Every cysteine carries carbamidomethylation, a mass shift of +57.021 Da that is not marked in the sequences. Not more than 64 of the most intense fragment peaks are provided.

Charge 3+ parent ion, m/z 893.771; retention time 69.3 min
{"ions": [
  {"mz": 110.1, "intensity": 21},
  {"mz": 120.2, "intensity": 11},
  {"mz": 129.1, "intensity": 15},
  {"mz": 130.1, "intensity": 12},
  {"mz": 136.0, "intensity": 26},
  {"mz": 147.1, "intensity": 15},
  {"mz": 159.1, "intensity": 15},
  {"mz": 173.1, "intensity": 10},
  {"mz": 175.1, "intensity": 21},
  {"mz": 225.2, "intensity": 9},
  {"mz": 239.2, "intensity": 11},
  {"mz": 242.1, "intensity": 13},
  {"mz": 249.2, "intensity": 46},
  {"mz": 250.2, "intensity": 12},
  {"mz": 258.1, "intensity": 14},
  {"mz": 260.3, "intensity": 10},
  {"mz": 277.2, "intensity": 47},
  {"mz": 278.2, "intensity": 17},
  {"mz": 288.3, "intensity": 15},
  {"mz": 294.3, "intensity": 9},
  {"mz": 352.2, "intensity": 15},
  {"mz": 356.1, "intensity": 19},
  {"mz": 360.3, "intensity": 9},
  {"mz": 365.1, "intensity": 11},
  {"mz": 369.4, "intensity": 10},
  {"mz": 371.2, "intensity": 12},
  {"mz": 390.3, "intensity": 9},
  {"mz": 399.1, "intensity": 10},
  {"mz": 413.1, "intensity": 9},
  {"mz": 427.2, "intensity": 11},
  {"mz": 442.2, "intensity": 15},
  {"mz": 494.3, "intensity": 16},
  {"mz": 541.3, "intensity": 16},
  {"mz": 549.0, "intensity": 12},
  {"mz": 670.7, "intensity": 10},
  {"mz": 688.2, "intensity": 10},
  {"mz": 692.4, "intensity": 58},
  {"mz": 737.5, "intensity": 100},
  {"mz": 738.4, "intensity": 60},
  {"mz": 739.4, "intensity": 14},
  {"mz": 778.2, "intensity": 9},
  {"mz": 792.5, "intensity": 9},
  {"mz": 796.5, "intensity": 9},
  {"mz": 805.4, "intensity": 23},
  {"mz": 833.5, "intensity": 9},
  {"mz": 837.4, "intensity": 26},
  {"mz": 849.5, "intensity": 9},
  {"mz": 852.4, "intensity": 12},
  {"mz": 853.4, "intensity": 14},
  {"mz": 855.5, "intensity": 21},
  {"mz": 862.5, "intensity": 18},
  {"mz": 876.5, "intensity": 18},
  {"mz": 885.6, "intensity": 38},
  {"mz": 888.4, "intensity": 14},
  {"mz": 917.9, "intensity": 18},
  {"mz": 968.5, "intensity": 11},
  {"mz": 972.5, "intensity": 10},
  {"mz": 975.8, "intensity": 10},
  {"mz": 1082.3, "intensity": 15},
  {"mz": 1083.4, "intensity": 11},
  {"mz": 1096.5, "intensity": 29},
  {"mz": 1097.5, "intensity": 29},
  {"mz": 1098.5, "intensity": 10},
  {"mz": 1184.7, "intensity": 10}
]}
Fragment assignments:
ion	m/z
y1 +R	175.1
y3 +PV	371.2
y4 +A	442.2
y5 +V	541.3
y7 +PV	737.5
y7 2+	369.4
y8 +D	852.4
y10 +PF	1096.5
y10 2+	549.0
y16 2+	917.9
b2 +IY	277.2
b3 +I	390.3
b13 2+	792.5
a2	249.2
imm(H)	110.1
imm(F)	120.2
imm(Y)	136.0
y7 isotope	738.4
Best candidate: IYIQNVDHCN(deam)THSPFDPVVAPVR
How sure: tentative, 45%
Could also be: IYIQN(deam)VDHCNTHSPFDPVVAPVR (doubtful, 15%); IYIQ(deam)NVDHCNTHSPFDPVVAPVR (doubtful, 5%)
These differ only in where the modification sits.
Measured neutral mass: 2678.291 Da

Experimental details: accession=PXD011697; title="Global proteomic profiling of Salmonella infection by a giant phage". The sample was obtained from Salmonella phage SPN3US. Proteins were subjected to digestion with trypsin. Instrument of acquisition: Orbitrap Fusion Lumos. The fragment scans are low resolution (about ±0.5 m/z).